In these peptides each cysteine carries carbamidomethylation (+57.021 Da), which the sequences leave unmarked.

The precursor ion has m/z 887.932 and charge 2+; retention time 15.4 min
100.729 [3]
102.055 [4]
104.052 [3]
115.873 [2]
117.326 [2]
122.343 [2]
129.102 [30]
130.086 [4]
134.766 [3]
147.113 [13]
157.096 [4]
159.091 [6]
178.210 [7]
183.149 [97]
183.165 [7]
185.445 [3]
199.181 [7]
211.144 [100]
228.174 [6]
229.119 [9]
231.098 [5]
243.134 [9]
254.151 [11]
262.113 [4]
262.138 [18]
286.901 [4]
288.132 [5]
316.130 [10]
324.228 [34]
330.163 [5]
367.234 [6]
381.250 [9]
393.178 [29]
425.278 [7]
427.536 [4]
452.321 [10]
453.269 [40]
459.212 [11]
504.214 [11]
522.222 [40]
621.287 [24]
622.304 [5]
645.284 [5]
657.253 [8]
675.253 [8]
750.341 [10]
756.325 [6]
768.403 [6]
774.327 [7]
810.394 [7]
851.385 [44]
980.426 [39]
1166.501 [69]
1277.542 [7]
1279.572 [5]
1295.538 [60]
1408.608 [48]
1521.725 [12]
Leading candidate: GVPLLEWETEVEMDK
Estimated confidence: secure, 99%
Lower-ranked matches: -
Theoretical neutral mass: 1773.8495 Da; Share of listed intensity explained: 86%; Observed mass: 1773.849 Da; Order not shown by the fragments: G1-V2
Peak identities: y1 = 147.113, y2 = 262.138, y3 = 393.178, y4 = 522.222, y5 = 621.287, y6 = 750.341, y7 = 851.385, y8 = 980.426, y9 = 1166.501, y10 = 1295.538, y11 = 1408.608, y12 = 1521.725, b2 = 157.096, b3 = 254.151, b4 = 367.234, y1-17 = 130.086, y4-18 = 504.214, y10-18 = 1277.542, a2 = 129.102, internal PL-28 = 183.149, internal PL = 211.144, internal EV = 229.119, internal ET = 231.098, internal LE = 243.134, internal EW-28 = 288.132, internal EW = 316.130, internal PLL = 324.228, internal TEV = 330.163, internal PLLE = 453.269, internal ETEV = 459.212, Imm-E = 102.055, Imm-M = 104.052, Imm-W = 159.091

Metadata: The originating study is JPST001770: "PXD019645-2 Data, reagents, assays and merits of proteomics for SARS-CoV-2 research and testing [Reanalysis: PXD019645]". Proteolysis was carried out with trypsin. Tandem mass spectra were obtained on Orbitrap Fusion Lumos.